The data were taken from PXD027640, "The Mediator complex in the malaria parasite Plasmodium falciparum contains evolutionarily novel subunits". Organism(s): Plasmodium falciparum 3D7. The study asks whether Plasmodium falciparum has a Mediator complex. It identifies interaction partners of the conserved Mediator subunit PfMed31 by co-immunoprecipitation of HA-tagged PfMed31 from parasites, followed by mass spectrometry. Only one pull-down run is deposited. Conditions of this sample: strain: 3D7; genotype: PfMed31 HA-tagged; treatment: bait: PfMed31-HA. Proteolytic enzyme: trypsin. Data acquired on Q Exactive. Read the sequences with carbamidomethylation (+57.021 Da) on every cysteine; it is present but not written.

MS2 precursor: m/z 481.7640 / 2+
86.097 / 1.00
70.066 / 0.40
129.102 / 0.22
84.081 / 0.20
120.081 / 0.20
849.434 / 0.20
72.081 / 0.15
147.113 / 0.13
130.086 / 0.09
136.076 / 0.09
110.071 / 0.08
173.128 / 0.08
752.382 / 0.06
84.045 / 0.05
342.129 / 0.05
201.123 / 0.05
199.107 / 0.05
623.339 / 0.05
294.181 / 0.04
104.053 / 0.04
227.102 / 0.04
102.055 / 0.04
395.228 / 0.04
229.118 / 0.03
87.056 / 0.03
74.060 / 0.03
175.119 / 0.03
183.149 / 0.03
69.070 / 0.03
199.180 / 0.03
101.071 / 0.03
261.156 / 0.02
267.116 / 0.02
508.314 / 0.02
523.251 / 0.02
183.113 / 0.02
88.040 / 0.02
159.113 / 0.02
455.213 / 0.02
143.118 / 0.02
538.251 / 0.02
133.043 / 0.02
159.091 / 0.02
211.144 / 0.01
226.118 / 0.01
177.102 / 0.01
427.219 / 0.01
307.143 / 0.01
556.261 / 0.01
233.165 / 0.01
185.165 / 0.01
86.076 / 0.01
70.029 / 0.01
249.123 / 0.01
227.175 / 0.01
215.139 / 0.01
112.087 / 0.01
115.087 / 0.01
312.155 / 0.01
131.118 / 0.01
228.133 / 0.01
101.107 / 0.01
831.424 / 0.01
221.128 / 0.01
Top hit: LPEDLTFK 0.99
PTMs: none | Monoisotopic mass: 961.5120 Da | Error: +1.5 ppm | Matched intensity: 78% | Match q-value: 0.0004 | Protein: Nucleolar GTP-binding protein 2 (PF3D7_1423000, Q8ILM2) | Organism: Plasmodium falciparum | Stretches of unproven order: none
Fragment matches: 70.07 [imm P]; 74.06 [imm T]; 84.05 [imm E-H2O]; 84.08 [imm K-NH3]; 86.10 [imm L/I]; 88.04 [imm D]; 101.11 [imm K]; 102.06 [imm E]; 120.08 [imm F]; 129.10 [y1-H2O]; 130.09 [y1-NH3]; 147.11 [y1]; 183.15 [a2]; 199.11 [int. PE-CO]; 201.12 [int. DL-CO]; 211.14 [b2]; 215.14 [int. LT]; 221.13 [int. TF-CO]; 227.10 [int. PE]; 229.12 [int. DL]; 249.12 [int. TF]; 294.18 [y2]; 342.13 [int. PED]; 395.23 [y3]; 427.22 [a4]; 455.21 [b4]; 508.31 [y4]; 556.26 [int. PEDLT]; 623.34 [y5]; 752.38 [y6]; 831.42 [y7-H2O]; 849.43 [y7]